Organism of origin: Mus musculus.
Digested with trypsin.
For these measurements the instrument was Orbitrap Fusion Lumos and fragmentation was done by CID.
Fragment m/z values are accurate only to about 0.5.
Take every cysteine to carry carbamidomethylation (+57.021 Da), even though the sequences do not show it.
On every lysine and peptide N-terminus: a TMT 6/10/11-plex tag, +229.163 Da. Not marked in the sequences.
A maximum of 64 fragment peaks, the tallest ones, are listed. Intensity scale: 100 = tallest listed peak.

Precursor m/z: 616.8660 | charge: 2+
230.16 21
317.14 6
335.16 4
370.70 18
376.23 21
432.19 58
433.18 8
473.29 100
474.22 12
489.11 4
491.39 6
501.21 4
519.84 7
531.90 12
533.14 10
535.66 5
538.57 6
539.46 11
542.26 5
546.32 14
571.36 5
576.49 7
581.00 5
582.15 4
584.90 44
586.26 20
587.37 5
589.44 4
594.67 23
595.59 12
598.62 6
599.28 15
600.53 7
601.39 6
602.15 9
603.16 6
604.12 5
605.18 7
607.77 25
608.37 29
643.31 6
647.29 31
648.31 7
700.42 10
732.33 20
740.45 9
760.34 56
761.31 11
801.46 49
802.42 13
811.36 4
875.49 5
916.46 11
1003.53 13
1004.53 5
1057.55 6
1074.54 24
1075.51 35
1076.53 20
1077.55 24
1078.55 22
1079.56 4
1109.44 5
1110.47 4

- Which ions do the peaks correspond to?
  y1 = 376.23; y2 = 473.29; y3 = 586.26; y4 = 700.42; y5 = 801.46; y6 = 916.46; b1 = 317.14; b2 = 432.19; b4 = 647.29; b5 = 760.34; a5 = 732.33; precursor-H2O(2+) = 607.77; b2+i = 433.18; y2+i = 474.22; y3+i = 587.37; b4+i = 648.31; b5+i = 761.31; y5+i = 802.42

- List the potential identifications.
  SDTNLPK (high, 99%)

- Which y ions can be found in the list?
  y1, y2, y3, y4, y5 and y6.